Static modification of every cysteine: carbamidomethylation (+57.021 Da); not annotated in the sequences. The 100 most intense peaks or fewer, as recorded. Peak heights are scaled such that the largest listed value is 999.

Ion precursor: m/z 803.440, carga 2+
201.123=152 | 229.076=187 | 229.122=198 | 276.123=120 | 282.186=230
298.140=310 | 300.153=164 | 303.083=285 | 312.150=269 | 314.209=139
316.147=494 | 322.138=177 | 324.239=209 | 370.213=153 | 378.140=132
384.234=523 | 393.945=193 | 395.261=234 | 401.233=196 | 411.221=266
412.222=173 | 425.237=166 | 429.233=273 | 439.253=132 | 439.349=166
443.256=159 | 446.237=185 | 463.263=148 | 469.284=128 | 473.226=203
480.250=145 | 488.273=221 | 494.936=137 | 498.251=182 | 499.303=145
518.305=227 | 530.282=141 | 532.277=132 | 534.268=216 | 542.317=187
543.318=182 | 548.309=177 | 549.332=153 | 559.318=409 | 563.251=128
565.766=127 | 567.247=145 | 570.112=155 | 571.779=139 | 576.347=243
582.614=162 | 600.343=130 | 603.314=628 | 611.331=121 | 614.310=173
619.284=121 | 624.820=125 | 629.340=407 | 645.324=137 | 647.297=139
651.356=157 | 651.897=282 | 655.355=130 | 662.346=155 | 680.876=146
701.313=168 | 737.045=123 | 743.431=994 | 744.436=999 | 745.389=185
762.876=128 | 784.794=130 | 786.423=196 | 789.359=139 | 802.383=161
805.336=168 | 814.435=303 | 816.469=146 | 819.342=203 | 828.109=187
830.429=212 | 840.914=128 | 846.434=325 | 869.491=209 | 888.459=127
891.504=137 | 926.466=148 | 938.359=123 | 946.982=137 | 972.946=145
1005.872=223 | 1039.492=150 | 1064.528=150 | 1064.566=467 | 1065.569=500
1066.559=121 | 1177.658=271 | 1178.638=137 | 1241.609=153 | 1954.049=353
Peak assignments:
743.431 y7
1064.566 y10
1177.658 y11
229.122 b2
316.147 b3
429.233 b4
542.317 b5
629.340 b6
680.876 y13-NH3++
745.389 y14-NH3++
298.140 b3-H2O
411.221 b4-H2O
611.331 b6-H2O
201.123 a2
314.209 internal SLL
322.138 internal SSF
1065.569 y10 M+1
Suggested sequence: VESLLSSFPALVSEK (prob. 0.90)
Calculated monoisotopic mass: 1604.8661 Da
Explained intensity: 25%
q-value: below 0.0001
Protein: Coatomer subunit delta (ret2, O74496)
Protein positions: 29-43
Protein's organism: Schizosaccharomyces pombe
Stretches of unproven order: V1-E2, S7-F8, P9-K15

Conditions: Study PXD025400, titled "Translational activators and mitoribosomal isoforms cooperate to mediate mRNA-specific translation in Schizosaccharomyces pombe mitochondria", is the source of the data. Species of origin: Schizosaccharomyces pombe 927. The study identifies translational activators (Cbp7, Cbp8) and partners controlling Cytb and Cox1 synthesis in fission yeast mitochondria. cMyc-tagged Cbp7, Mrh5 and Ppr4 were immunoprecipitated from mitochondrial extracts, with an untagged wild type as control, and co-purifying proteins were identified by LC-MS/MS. Recorded for this sample: material: mitochondria; extract: anti-cMyc immunoprecipitate. The protease used was trypsin. Note that the instrument was timsTOF Pro.